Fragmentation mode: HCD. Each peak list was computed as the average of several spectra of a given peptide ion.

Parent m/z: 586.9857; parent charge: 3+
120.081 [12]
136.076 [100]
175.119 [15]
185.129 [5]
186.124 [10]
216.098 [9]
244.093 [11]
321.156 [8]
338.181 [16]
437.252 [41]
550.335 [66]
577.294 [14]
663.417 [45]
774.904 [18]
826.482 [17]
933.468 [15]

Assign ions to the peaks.
175.119 y1 +R
338.181 y2 +Y
437.252 y3 +V
550.335 y4 +L
663.417 y5 +L
826.482 y6 +Y
244.093 b2 +NE
933.468 b8
321.156 y2-NH3
216.098 a2
136.076 imm(Y)

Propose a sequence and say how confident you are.
NEIKDLGYYLLVYR
How sure: 99%

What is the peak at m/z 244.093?
You are looking at b2 at m/z 244.093, which corresponds to the first 2 residues (NE), charge 1+.

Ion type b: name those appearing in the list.
b2 and b8.

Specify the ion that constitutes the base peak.
The ion imm(Y) gives the peak at m/z 136.076; it corresponds to the immonium ion of tyrosine.